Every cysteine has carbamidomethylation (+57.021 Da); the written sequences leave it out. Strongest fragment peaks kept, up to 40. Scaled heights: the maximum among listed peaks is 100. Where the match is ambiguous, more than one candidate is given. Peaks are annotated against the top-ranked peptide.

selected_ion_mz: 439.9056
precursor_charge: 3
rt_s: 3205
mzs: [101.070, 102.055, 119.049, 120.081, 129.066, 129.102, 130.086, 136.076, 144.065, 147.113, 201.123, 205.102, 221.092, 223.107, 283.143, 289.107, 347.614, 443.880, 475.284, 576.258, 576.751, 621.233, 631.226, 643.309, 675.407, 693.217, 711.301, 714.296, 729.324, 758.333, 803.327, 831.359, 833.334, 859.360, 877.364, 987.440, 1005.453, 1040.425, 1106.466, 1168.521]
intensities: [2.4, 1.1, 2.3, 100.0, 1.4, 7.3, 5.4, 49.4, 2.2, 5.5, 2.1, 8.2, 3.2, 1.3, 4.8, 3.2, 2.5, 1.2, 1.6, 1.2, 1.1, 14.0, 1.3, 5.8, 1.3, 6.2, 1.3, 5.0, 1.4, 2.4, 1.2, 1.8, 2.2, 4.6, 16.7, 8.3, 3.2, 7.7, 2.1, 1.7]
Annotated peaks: y1 +K 147.113, y5 475.284, y7 +SL 675.407, b7 643.309, y1-18 129.102, y1-17 130.086, y2-17 201.123
Candidate: DTNGAIASLASVAK
Confidence: possible, 60%
Observed mass: 1316.695 Da

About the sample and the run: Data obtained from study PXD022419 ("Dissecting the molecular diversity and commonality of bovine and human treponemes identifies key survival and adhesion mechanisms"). Conditions of this sample: material: cell pellet. Enzyme: trypsin. The experiment used Q Exactive as its mass spectrometer.